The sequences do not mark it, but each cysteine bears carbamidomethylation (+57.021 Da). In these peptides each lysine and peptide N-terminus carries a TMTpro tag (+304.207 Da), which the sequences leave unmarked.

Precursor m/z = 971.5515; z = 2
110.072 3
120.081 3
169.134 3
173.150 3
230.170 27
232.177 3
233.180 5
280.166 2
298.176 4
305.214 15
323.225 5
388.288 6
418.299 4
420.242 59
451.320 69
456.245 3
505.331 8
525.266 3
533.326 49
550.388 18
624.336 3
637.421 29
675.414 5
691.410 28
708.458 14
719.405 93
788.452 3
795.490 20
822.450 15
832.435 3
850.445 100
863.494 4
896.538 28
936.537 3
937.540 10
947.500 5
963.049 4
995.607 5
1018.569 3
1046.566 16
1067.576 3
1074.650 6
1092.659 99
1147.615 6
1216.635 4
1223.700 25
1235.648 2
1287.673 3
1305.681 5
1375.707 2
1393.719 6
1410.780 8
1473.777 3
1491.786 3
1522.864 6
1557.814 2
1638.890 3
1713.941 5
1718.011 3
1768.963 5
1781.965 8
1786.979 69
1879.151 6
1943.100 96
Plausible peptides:
1. DLWMPVTSASVK (0.99)
Modifications: only the fixed ones
Elemental formula: C76[13C]14H146N16[15N]4O24S
Monoisotopic mass: 1941.0891 Da
Mass error: -0.3 ppm
Backbone bonds with an ion: 11 of 11
Protein's organism: Python bivittatus
Residues whose order the peaks leave open: none
Assigned peaks:
* 850.45 = b4+
* 1092.66 = y8+
* 719.41 = b3+
* 451.32 = y1+
* 420.24 = b1+
* 533.33 = b2+
* 637.42 = y3+
* 691.41 = a3+
* 896.54 = y6+
* 1223.70 = y9+
* 795.49 = y5+
* 550.39 = y2+
* 1046.57 = b6+
* 822.45 = a4+
* 305.21 = whole tag
* 708.46 = y4+
* 505.33 = a2+
* 1074.65 = y8-H2O+
* 1147.62 = b7+
* 1522.86 = y11+
* 995.61 = y7+
* 947.50 = b5+
* 1305.68 = b9+
* 298.18 = internal PVT
* 1216.64 = b8-H2O+
* 1473.78 = b11-H2O+
* 1287.67 = b9-H2O+
* 832.44 = b4-H2O+
* 456.25 = internal PVTSA
* 1018.57 = a6+
* 1491.79 = b11+
* 280.17 = internal PVT-H2O

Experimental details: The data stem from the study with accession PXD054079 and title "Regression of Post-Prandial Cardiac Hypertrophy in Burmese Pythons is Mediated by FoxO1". Biological source: Python bivittatus. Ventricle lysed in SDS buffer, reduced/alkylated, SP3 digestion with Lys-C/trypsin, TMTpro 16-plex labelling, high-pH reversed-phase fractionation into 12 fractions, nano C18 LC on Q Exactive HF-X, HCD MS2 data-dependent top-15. Conditions of this sample: material: heart ventricle tissue; mixed: pooled feeding timepoints (TMT multiplex). Cleaved with trypsin. The instrument used was Q Exactive HF-X. Where isotope peaks gave a fragment's charge, it was converted to its singly charged m/z.